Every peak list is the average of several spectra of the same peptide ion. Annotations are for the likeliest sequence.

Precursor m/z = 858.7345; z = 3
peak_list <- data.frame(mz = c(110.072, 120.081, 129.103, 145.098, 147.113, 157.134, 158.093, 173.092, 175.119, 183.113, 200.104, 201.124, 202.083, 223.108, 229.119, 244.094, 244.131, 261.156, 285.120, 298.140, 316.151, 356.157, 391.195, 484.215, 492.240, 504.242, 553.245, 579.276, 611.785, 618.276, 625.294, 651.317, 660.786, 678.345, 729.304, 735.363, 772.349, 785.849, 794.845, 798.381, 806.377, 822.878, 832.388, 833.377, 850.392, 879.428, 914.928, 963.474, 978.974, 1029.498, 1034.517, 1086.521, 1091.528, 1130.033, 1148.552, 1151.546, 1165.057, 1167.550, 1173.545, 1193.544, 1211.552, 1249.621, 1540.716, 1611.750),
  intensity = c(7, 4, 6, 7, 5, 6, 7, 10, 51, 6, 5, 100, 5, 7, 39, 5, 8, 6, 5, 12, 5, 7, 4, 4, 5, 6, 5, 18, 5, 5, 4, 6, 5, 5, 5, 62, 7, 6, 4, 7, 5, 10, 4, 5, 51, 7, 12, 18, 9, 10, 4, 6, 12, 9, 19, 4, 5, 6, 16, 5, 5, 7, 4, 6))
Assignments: 201.12 a2, 735.36 y7, 175.12 y1, 229.12 b2, 579.28 y5, 1173.55 y24++, 298.14 b3-H2O, 914.93 y19++, 822.88 y17++, 1029.50 y21++, 1130.03 y23++, 978.97 y20++, 244.13 int. GVS, 879.43 y18++, 158.09 y1-NH3, 772.35 y16++, 1086.52 y22++, 618.28 b6, 202.08 int. SN, 200.10 int. QA, 316.15 b3, 492.24 y4, 678.35 y6, 729.30 b7-NH3, 391.20 y3
Candidate: DLSSNTQALTGTNTGGAIDGVSTTDR and a sodium ion in place of a proton (+21.982 Da), position not fixed by the fragments
Estimated probability: 99%
Taxon: Escherichia coli

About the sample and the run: In terms of species, the sample is from Escherichia coli. The experiment used HCD for fragmentation.